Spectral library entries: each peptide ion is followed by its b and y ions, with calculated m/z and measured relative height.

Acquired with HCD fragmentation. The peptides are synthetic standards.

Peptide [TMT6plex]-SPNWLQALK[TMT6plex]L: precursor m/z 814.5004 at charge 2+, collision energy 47
317.202 100 b1
489.360 47 y2
528.298 65 b3
602.444 24 y3
673.481 25 y4
714.377 42 b4
801.540 16 y5
827.461 22 b5
914.624 7 y6
955.520 20 b6
1026.557 7 b7

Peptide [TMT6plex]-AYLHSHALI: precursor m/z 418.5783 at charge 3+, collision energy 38
132.102 35 y1
245.186 11 y2
301.207 36 b1
357.710 37 b4++
401.226 34 b5++
464.271 74 b2
469.756 44 b6++
505.274 24 b7++
577.355 100 b3
714.414 68 b4
801.446 71 b5

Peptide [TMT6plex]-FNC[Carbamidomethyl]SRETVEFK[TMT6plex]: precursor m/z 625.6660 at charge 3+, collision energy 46
376.276 100 y1
377.239 46 b1
447.726 14 b5++
491.282 64 b2
512.248 4 b6++
523.344 81 y2
562.771 8 b7++
612.306 5 b8++
612.843 3 y8++
651.312 45 b3
652.387 64 y3
676.827 13 b9++
692.858 3 y9++
738.344 36 b4
749.880 4 y10++
750.361 3 b10++
751.455 28 y4
852.503 19 y5
981.545 14 y6
1499.715 3 b10

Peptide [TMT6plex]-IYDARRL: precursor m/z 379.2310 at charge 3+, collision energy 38
132.102 2 y1
222.656 1 y3++
258.174 100 y4++
288.203 8 y2
343.254 34 b1
397.219 6 y6++
506.318 12 b2
621.345 34 b3

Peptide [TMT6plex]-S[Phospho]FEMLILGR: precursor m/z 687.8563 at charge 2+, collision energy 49
175.119 100 y1
232.140 27 y2
345.224 24 y3
397.169 15 b1
458.309 14 y4
571.393 14 y5
673.280 28 b3
702.433 24 y6
804.320 16 b4
831.476 5 y7
917.404 5 b5
978.544 5 y8

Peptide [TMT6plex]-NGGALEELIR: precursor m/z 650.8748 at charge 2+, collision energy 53
175.119 100 y1
288.203 11 y2
344.213 24 b1
401.235 13 b2
401.287 12 y3
458.256 37 b3
529.293 70 b4
642.377 24 b5
659.372 1 y5
771.420 17 b6
900.462 4 b7

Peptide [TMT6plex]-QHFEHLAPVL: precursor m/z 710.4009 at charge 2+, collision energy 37
132.102 1 y1
231.170 8 y2
328.223 19 y3
358.229 9 b1
399.260 4 y4
454.732 100 b5++
495.288 18 b2
511.274 21 b6++
546.793 16 b7++
595.319 2 b8++
642.356 15 b3
771.399 53 b4
908.458 28 b5
1021.542 15 b6
1092.579 9 b7

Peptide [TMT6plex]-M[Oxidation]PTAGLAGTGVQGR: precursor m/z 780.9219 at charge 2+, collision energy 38
175.119 35 y1
232.140 12 y2
360.199 10 y3
377.206 75 b1
459.267 4 y4
474.258 2 b2
516.289 18 y5
575.306 3 b3
592.823 7 y13++
617.337 5 y6
646.343 2 b4
674.358 19 y7
703.365 7 b5
745.395 24 y8
816.449 6 b6
858.479 7 y9
887.486 3 b7
915.501 26 y10
944.507 2 b8
986.538 31 y11
1087.585 9 y12
1102.576 2 b10
1184.638 100 y13

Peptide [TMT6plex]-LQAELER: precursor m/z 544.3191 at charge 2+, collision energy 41
175.119 100 y1
304.162 6 y2
343.254 28 b1
417.246 25 y3
471.313 44 b2
542.350 39 b3
546.288 4 y4
617.325 11 y5
671.393 85 b4
745.384 16 y6
784.477 17 b5
913.519 14 b6

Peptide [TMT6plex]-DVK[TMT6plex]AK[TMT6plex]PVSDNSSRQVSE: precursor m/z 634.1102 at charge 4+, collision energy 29
148.060 8 y1
235.092 16 y2
334.161 1 y3
345.197 15 b1
401.265 7 b3++
410.611 24 b5+++
436.784 2 b4++
442.962 1 b6+++
475.985 15 b7+++
504.995 9 b8+++
543.338 100 b9+++
581.352 13 b10+++
610.363 9 b11+++
615.413 3 b5++
691.407 5 b13+++
705.353 2 y6
730.415 10 y16+++
734.093 2 b14+++
767.116 4 b15+++
796.127 2 b16+++
906.428 13 y8
1021.454 1 y9
1108.487 2 y10
1304.608 3 y12